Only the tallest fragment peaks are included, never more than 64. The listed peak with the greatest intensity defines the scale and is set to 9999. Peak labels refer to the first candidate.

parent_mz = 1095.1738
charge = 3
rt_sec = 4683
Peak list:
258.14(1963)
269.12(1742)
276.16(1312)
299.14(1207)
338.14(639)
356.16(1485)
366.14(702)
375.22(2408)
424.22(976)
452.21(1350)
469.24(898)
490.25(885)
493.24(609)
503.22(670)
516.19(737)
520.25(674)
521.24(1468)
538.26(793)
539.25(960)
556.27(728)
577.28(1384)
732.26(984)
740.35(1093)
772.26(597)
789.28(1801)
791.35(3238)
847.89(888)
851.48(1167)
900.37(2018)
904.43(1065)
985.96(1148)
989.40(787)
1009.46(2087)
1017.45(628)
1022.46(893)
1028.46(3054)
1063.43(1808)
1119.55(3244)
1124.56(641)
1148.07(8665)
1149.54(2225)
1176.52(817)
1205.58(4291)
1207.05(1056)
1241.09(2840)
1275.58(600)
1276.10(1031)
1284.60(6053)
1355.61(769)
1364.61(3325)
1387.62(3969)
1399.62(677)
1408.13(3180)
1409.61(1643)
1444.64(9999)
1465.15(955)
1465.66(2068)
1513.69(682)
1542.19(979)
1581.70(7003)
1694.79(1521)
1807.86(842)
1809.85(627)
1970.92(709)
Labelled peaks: 276.16 = y(2) | 375.22 = y(3) | 490.25 = y(4) | 577.28 = y(5) | 740.35 = y(6) | 900.37 = y(7) | 1063.43 = y(8) | 1176.52 = y(9) | 1387.62 = y(11) | 1444.64 = y(12) | 1581.70 = y(13) | 791.35 = y(13)++ | 1694.79 = y(14) | 847.89 = y(14)++ | 1807.86 = y(15) | 904.43 = y(15)++ | 1970.92 = y(16) | 985.96 = y(16)++ | 1119.55 = y(19)++ | 1148.07 = y(20)++ | 1205.58 = y(21)++ | 1241.09 = y(22)++ | 1284.60 = y(23)++ | 1364.61 = y(24)++ | 1408.13 = y(25)++ | 1465.15 = y(26)++ | 1513.69 = y(27)++ | 1009.46 = y(27)+++ | 1542.19 = y(28)++ | 258.14 = b(3) | 469.24 = b(5) | 556.27 = b(6) | 989.40 = b(10) | 1275.58 = y(23)-H2O++ | 1276.10 = y(23)-NH3++ | 1355.61 = y(24)-H2O++ | 1399.62 = y(25)-NH3++ | 452.21 = b(5)-NH3 | 538.26 = b(6)-H2O | 539.25 = b(6)-NH3 | 269.12 = int. GPN | 299.14 = int. PNS | 356.16 = int. GPNS | 1465.66 = y(26)++ iso1
Candidate peptides:
1) SLGPNSC(cam)SAN(deam)GPGLYLIHGPNLYC(cam)YSDVEK (99%)
Molecular formula: C143H215N37O48S2 | Error: +1.0 ppm | Intensity explained: 81% | Cleavages seen: 24 of 29 | Organism: Homo sapiens | Measured neutral mass: 3282.500 Da | Residues whose order the peaks leave open: S1-L2, P12-L14, P20-N21, E29-K30

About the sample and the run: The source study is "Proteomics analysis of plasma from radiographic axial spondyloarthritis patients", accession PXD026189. The origin of the sample is Homo sapiens. Conditions of this sample: material: depleted plasma; time: baseline; treatment: none (pre-treatment); clinical group: axial spondyloarthritis, responder. Digest: trypsin. MS instrument: Q Exactive HF.